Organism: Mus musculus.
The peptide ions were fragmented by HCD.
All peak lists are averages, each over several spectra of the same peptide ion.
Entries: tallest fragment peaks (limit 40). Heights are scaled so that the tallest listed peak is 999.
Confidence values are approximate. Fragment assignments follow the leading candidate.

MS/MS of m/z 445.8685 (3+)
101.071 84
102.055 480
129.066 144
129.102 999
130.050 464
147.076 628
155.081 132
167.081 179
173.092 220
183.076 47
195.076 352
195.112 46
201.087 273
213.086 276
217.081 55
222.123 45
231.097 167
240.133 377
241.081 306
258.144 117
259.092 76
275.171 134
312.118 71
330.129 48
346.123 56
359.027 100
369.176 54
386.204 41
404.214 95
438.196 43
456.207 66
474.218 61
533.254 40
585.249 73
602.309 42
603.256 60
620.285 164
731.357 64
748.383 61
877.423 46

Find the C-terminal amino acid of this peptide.
That is glutamine (Q).

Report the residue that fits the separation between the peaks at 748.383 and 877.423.
Gap: 129.040 | Match: glutamate (E) | Residue mass: 129.043

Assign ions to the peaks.
147.076 (y1 +Q), 275.171 (y2 +K), 404.214 (y3 +E), 533.254 (y4 +E), 620.285 (y5 +S), 748.383 (y6 +K), 877.423 (y7 +E), 259.092 (b2 +EE), 330.129 (b3 +A), 129.066 (y1-H2O), 130.050 (y1-NH3), 258.144 (y2-NH3), 386.204 (y3-H2O), 603.256 (y5-NH3), 731.357 (y6-NH3), 241.081 (b2-H2O), 312.118 (b3-H2O), 102.055 (a1), 231.097 (a2), 173.092 (internal EA-CO), 183.076 (internal EA-H2O), 201.087 (internal EA), 217.081 (internal SE), 346.123 (internal SEE), 474.218 (internal EEKS), 101.071 (imm Q)

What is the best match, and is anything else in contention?
EEAEEKSEEKQ
Match probability: 99%

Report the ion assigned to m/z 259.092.
m/z: 259.092 | Ion: b2 | Description: the first 2 residues (EE), charge 1+

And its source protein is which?
Ran-specific GTPase-activating protein (Ranbp1, P34022), residues 193 to 203.

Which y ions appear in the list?
y1, y2, y3, y4, y5, y6 and y7.